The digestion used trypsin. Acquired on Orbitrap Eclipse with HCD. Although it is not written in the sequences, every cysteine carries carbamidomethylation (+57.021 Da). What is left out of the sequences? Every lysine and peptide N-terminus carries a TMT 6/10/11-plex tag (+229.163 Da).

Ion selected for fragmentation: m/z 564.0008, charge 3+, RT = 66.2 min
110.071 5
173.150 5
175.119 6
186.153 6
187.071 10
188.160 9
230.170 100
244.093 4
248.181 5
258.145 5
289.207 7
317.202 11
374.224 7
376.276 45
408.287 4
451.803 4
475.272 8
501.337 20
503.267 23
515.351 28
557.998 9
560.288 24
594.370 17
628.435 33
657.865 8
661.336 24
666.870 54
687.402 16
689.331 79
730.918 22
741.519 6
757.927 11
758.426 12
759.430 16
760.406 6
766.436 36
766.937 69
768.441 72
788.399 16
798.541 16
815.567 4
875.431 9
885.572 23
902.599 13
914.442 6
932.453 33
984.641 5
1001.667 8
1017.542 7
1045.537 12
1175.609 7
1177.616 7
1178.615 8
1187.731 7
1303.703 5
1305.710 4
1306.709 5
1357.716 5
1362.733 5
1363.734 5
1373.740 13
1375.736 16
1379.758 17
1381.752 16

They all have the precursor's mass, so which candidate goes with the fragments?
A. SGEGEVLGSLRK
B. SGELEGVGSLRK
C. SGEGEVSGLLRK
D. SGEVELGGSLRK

C, i.e. SGEGEVSGLLRK. Matched b and y ion counts: 16 for A, 9 for B, 20 for C and 9 for D.

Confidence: firm, 99%
Peak identities: 376.276: y1, 815.567: y5, 408.287: y5^2, 902.599: y6, 451.803: y6^2, 1001.667: y7, 501.337: y7^2, 1187.731: y9, 594.370: y9^2, 687.402: y11^2, 317.202: b1, 374.224: b2, 503.267: b3, 560.288: b4, 689.331: b5, 788.399: b6, 875.431: b7, 932.453: b8, 1045.537: b9, 657.865: b11^2, 515.351: y2-17, 628.435: y3-17, 741.519: y4-17, 798.541: y5-17, 885.572: y6-17, 984.641: y7-17, 914.442: b8-18, 289.207: a1, 475.272: a3, 661.336: a5, 760.406: a6, 1017.542: a9, 557.998: prec-18^3, 187.071: internal GE, 244.093: internal GEG, 258.145: internal SGL, 230.170: tag ion